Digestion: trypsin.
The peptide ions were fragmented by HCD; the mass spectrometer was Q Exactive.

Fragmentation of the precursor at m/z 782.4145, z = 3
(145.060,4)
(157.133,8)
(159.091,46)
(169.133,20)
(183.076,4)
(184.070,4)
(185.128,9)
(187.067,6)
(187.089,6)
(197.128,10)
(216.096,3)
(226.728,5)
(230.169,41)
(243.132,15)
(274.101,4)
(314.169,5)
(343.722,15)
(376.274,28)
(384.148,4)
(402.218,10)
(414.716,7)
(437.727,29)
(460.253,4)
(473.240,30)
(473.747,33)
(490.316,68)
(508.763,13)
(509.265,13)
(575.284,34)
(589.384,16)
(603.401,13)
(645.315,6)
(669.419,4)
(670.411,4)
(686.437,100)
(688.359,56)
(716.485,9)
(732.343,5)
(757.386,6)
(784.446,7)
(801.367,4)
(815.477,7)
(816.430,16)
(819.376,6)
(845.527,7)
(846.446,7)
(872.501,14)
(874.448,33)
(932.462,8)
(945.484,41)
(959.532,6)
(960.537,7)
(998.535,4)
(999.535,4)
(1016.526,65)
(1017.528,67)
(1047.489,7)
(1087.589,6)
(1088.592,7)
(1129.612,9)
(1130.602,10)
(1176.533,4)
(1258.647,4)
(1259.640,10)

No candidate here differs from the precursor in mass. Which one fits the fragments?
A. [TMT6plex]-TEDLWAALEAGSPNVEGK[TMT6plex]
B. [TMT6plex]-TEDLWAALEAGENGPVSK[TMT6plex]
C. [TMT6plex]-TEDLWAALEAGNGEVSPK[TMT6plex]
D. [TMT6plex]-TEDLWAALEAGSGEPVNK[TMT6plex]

The answer is D.

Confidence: 95%
Assigned peaks: {"686.44": "y4+", "490.32": "y2+", "1017.53": "b7+ isotope", "1016.53": "b7+", "159.09": "imm W", "945.48": "b6+", "230.17": "cleaved tag", "575.28": "b3+", "874.45": "b5+", "376.27": "y1+", "169.13": "internal PV-CO", "589.38": "y3+", "243.13": "internal LE", "343.72": "y4++", "872.50": "y6+", "1130.60": "b8+ isotope", "197.13": "internal PV", "185.13": "internal AL", "1129.61": "b8+", "157.13": "internal AL-CO", "960.54": "y7+ isotope", "1088.59": "y9+ isotope", "846.45": "a5+", "815.48": "y5+", "959.53": "y7+", "187.07": "internal GE", "1087.59": "y9+", "314.17": "internal ALE", "145.06": "internal GS", "1258.65": "b9+", "999.54": "y8-NH3+", "460.25": "b2+", "274.10": "internal SGE", "216.10": "internal AGS"}